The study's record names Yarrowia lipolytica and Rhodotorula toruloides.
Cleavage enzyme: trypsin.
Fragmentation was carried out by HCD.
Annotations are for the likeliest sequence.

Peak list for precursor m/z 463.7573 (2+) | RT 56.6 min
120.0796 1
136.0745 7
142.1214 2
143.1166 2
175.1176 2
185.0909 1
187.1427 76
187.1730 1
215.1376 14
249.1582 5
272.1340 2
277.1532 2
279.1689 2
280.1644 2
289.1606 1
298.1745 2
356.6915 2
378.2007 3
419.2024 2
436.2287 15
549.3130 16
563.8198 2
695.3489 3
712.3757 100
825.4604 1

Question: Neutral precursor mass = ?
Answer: The neutral mass is 925.500 Da, from (m/z − 1.00728) × 2.

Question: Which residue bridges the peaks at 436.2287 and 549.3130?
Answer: The gap comes to 113.0843. The residue that fits is leucine or isoleucine (L/I), residue mass 113.0841.

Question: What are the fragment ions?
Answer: 175.1176 -> y1; 289.1606 -> y2; 436.2287 -> y3; 549.3130 -> y4; 712.3757 -> y5; 356.6915 -> y5(2+); 825.4604 -> y6; 215.1376 -> b2; 378.2007 -> b3; 272.1340 -> y2-NH3; 419.2024 -> y3-NH3; 695.3489 -> y5-NH3; 187.1427 -> a2; 249.1582 -> IY-CO internal; 277.1532 -> IY internal; 120.0796 -> imm(F); 136.0745 -> imm(Y)

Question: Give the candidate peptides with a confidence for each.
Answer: TIYLFNR
How sure: 99%
Runners-up: none

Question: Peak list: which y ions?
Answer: y1, y2, y3, y4, y5 and y6.

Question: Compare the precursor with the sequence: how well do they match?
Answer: Using the theoretical m/z of 463.7584, one obtains an error of -2.3 ppm.

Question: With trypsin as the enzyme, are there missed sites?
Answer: There are none.